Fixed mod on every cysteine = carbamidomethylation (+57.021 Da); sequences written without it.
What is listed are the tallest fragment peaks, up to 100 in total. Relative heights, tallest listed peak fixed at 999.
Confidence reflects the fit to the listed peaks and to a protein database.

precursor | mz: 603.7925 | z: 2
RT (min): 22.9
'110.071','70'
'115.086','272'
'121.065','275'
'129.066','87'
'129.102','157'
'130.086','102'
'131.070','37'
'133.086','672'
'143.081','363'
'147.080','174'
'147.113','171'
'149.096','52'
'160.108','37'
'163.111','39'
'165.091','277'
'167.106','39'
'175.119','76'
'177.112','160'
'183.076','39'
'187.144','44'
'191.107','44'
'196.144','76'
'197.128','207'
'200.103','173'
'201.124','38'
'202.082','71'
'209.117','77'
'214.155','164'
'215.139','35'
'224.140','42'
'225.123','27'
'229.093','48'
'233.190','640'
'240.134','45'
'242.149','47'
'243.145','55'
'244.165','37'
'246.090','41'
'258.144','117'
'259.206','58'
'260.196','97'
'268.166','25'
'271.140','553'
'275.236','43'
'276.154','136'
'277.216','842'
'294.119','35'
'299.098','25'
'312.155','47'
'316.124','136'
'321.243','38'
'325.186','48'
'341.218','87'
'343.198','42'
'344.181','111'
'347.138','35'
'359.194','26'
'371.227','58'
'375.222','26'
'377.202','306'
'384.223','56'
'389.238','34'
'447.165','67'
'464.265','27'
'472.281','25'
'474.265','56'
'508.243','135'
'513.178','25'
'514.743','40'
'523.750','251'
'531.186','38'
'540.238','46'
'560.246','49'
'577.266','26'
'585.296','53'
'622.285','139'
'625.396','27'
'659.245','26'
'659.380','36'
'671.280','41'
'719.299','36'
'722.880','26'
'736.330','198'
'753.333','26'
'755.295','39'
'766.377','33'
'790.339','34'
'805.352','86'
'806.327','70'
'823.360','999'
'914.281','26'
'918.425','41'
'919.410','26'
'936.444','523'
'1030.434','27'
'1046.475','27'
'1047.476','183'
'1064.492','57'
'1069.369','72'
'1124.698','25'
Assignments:
y1 +K 147.11
y2 +E 276.15
y3 +T 377.20
y4 +M 508.24
y5 +N 622.29
y6 +N 736.33
y7 +S 823.36
y8 +I 936.44
y9 +Q 1064.49
b2 +AA 143.08
b3 +Q 271.14
b4 +I 384.22
b6 +SN 585.30
y1-H2O 129.10
y1-NH3 130.09
y2-H2O 258.14
y3-H2O 359.19
y6-NH3 719.30
y7-H2O 805.35
y7-NH3 806.33
y8-H2O 918.43
y8-NH3 919.41
y9-NH3 1047.48
y9-H2O 2+ 523.75
a2 115.09
a3 243.15
internal AQ 200.10
internal IS 201.12
internal SN 202.08
internal QI-CO 214.16
internal NN 229.09
internal QI 242.15
internal NM 246.09
internal SNN 316.12
internal NMT 347.14
internal SNNM 447.17
Call: AAQISNNMTEK
How sure: 99%
Other possibilities: none
Chemical formula: C48H83N15O19S
Monoisotopic mass: 1205.5710 Da
Intensity explained: 51%
Species: Homo sapiens

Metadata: The biological source of the sample is Homo sapiens. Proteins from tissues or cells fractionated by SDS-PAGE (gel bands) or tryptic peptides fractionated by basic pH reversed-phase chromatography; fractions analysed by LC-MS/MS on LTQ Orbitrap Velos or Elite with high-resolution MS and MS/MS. Ions fragmented via HCD.